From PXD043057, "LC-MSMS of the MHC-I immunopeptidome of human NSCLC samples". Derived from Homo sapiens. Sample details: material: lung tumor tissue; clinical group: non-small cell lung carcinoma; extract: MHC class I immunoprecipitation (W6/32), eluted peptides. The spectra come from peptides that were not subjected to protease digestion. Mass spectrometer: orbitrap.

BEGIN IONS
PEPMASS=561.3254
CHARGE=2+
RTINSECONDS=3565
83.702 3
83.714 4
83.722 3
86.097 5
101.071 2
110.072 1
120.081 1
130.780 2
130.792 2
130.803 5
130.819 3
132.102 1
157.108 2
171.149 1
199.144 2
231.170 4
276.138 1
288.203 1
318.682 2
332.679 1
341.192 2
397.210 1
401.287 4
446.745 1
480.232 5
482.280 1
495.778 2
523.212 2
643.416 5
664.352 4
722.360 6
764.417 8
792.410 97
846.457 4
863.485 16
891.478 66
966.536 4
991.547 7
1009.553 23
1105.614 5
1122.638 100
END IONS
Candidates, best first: {"HRQEIQVVL": "99%"}
PTMs: none
Chemical formula: C49H84N16O14
Calculated monoisotopic mass: 1120.6353 Da
Backbone bonds with an ion: 5 of 8
From protein: Tuftelin (TUFT1, Q9NNX1)
Position in protein: 133-141
Measured neutral mass: 1120.636 Da
Explained peaks: y1 (132.102), y2 (231.170), b4(2+) (276.138), b5 (664.352), b5(2+) (332.679), b6 (792.410), b7 (891.478), b8(2+) (495.778), a6 (764.417), a7 (863.485), int(VV-28) (171.149), int(VV) (199.144), L/I immonium (86.097), Q immonium (101.071), H immonium (110.072)
Apparently also in the isolation window: RHADLEIRL, 2+, precursor 561.82. Ions: y2 (288.203), y3 (401.287), b4 (480.232), y5 (643.416), b6 (722.360), y8 (966.536), b8 (991.547)